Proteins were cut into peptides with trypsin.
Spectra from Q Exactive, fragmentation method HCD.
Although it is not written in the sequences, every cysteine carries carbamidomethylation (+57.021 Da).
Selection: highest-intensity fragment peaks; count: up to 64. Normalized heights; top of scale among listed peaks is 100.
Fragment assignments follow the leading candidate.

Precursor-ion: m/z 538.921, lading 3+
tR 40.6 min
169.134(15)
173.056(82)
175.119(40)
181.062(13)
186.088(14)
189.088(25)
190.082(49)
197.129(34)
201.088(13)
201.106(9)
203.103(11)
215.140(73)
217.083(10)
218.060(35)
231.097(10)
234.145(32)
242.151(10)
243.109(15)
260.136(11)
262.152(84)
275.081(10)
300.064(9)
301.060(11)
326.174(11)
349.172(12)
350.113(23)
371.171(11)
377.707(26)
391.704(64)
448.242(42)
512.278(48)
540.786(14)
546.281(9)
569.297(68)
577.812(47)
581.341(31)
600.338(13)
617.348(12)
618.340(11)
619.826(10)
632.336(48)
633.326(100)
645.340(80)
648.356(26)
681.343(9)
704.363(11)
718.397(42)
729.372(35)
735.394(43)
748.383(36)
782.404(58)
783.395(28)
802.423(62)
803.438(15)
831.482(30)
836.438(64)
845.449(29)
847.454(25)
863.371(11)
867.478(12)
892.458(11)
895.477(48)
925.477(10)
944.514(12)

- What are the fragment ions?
  - b11 2+, 633.326
- y2-NH3, 173.056
- b5, 645.340
- b10 2+, 569.297
- b6 2+, 391.704
- b6, 782.404
- y2, 190.082
- b8 2+, 512.278
- b7, 895.477
- b7 2+, 448.242
- b6-CH4SO, 718.397
- b5-CH4SO, 581.341
- b7-CH4SO, 831.482
- y3, 350.113
- QGG internal, 243.109
- b9 2+, 540.786
- a5, 617.348
- QGGQ internal, 371.171
- b4, 546.281

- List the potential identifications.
  M[Oxidation]REIVHIQGGQCGN (99%)